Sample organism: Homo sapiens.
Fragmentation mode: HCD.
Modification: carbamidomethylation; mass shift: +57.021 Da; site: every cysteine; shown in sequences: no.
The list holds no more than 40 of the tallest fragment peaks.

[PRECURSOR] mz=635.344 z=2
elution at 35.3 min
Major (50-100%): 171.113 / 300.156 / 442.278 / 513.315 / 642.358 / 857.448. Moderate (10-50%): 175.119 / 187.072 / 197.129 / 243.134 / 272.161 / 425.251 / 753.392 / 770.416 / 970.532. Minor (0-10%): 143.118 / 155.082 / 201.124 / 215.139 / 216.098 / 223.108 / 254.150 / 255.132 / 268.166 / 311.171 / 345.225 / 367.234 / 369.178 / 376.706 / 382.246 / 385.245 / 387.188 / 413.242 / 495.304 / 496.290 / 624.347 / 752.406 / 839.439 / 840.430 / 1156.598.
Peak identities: 175.12: y1 | 345.23: y3 | 442.28: y4 | 513.32: y5 | 642.36: y6 | 770.42: y7 | 857.45: y8 | 970.53: y9 | 1156.60: y11 | 171.11: b2 | 300.16: b3 | 413.24: b4 | 425.25: y4-NH3 | 496.29: y5-NH3 | 624.35: y6-H2O | 752.41: y7-H2O | 753.39: y7-NH3 | 376.71: y7-H2O(2+) | 839.44: y8-H2O | 840.43: y8-NH3 | 143.12: a2 | 272.16: a3 | 385.25: a4 | 155.08: int. PG | 187.07: int. GE | 201.12: int. LS | 215.14: int. EL-CO | 216.10: int. SQ | 243.13: int. EL | 268.17: int. PGL | 387.19: int. GELS
Best candidate: LGELSQEAPGLR [very high]
Explained intensity: 93%
Backbone bonds with an ion: 10 of 11
From protein: Pleckstrin homology domain-containing family O member 2 (PLEKHO2, Q8TD55)
Protein positions: 464-475
Observed mass: 1268.673 Da